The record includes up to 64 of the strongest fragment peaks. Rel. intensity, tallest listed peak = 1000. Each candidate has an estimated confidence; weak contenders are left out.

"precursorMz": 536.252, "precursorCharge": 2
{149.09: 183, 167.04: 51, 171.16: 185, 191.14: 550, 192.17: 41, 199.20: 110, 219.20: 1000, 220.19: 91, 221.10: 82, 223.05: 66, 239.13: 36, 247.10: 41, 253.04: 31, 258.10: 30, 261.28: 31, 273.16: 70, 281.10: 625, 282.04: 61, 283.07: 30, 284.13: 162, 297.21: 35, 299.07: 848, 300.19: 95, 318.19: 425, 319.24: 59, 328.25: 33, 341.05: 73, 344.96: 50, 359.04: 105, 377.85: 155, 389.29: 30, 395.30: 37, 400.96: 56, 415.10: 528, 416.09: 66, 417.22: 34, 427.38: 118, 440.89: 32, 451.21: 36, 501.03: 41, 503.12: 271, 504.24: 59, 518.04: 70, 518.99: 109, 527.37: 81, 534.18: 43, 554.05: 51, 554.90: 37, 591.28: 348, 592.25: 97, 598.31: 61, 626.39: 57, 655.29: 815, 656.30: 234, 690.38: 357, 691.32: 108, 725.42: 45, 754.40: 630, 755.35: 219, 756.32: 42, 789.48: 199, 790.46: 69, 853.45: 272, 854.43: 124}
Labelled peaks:
191.14 → a2
219.20 → b2
318.19 → b3
328.25 → y5++
377.85 → y6++
389.29 → a4
427.38 → y7++
451.21 → y3
527.37 → precursor-H2O++
598.31 → y4
655.29 → y5
656.30 → y5 isotope
754.40 → y6
755.35 → y6 isotope
853.45 → y7
854.43 → y7 isotope
Suggested sequence: AFVVGM(+15.99)M(+15.99)ER
Est. probability: 99%
Matched intensity: 45%
Cleavages seen: 5 of 8
Observed mass: 1070.489 Da
Residues the ladder does not order: A1-F2, M7-R9

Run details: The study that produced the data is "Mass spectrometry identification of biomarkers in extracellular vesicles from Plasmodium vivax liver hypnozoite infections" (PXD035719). Protein digestion was performed with trypsin. The instrument was Orbitrap Fusion Lumos, and the fragmentation method was HCD. MS2 resolution: low (0.5 m/z tolerance).